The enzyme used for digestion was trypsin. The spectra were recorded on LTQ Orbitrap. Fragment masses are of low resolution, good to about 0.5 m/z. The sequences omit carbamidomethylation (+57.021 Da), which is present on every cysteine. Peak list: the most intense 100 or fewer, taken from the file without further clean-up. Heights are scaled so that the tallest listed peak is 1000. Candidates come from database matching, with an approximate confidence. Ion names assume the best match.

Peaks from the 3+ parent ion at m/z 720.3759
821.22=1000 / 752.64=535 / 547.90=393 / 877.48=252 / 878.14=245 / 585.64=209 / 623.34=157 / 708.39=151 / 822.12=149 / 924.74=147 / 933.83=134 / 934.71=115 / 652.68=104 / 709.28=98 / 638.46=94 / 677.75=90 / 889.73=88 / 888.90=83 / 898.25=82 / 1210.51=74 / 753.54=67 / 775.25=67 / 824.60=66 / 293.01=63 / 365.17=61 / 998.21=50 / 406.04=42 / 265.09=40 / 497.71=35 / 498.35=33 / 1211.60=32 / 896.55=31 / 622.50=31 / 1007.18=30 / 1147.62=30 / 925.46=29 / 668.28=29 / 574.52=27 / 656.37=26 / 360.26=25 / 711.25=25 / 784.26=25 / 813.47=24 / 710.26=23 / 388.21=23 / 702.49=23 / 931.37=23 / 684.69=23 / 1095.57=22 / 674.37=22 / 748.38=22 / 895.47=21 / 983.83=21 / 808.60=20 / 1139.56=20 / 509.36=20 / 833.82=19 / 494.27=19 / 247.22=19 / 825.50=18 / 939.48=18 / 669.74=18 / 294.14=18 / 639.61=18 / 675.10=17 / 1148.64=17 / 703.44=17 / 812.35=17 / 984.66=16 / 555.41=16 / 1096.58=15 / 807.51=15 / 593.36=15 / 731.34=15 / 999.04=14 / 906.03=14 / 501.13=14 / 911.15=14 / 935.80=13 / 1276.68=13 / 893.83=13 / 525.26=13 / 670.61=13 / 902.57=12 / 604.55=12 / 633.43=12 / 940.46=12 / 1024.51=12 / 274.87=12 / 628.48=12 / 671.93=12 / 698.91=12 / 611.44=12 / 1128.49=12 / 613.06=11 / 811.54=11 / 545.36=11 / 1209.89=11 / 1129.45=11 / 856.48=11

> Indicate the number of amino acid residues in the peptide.
It has 18 residues.

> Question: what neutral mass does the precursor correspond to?
Applying (m/z − 1.00728) × 3 yields 2158.106 Da.

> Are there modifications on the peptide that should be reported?
Modifications to report: none.

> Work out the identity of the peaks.
265.09 a2+, 293.01 b2+, 365.17 y3+, 388.21 b3-H2O+, 406.04 b3+, 547.90 y14+++, 574.52 y10++, 585.64 y15+++, 623.34 y16+++, 638.46 b5-H2O+, 639.61 b5-H2O+ M+1, 652.68 y11++, 656.37 b5+, 677.75 y17+++, 752.64 y13++, 821.22 y14++, 877.48 y15++, 888.90 b15-H2O++, 898.25 b15++, 924.74 b16-H2O++, 933.83 b16++ or y16++, 1147.62 y10+, 1148.64 y10+ M+1

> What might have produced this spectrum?
EYIIHAERPNETLVEAFK
Estimated confidence: 99%

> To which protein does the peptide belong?
Coatomer subunit beta'-2 (Os02g0209100, Q6H8D5), residues 824 to 841 (other genes whose proteins hold it: 3).

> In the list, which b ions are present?
b2, b3, b5 and b15.

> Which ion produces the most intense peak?
It is y14++ at m/z 821.22: the last 14 residues (HAERPNETLVEAFK), charge 2+.

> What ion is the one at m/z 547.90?
m/z 547.90: y14+++, the last 14 residues (HAERPNETLVEAFK), charge 3+.